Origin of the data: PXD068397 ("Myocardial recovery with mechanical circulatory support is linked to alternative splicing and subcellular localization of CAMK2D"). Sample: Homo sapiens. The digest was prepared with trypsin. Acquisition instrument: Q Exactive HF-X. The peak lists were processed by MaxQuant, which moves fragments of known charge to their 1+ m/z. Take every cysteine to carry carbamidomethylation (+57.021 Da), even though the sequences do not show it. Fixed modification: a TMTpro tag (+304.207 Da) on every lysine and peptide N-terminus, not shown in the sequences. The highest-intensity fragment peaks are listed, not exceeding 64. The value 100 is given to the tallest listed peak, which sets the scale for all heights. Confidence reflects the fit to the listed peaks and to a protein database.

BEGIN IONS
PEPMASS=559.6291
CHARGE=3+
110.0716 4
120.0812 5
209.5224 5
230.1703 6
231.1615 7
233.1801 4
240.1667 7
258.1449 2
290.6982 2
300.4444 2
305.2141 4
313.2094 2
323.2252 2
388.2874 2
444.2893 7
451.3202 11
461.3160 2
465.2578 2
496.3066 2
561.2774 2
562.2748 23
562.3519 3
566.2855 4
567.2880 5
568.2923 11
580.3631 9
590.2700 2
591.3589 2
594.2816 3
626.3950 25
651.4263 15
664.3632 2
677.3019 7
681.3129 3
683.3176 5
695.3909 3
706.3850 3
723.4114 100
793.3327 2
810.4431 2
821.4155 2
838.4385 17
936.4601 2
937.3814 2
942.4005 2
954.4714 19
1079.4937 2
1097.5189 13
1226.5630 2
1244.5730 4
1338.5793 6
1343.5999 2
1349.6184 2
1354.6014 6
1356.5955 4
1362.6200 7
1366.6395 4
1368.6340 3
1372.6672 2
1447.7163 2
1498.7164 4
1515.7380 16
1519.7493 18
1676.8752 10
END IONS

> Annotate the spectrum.
y(1) +K (451.3202) | y(2) +E (580.3631) | y(3) +D (695.3909) | y(6) +DGS (954.4714) | b(1) +R (461.3160) | b(1)++ (231.1615) | b(3) +FN(+0.98) (723.4114) | b(4) +D (838.4385) | b(7) +GSD (1097.5189) | b(8) +E (1226.5630) | y(2)-H2O (562.3519) | y(6)-H2O (936.4601) | b(2)-NH3 (591.3589) | b(3)-NH3 (706.3850) | b(4)-NH3 (821.4155) | a(4) (810.4431) | precursor (1676.8752) | Imm-F (120.0812) | tag ion (305.2141)

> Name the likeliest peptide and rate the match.
* RFN(+0.98)DGSDEK - 99%

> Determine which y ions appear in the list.
y1, y2, y3 and y6.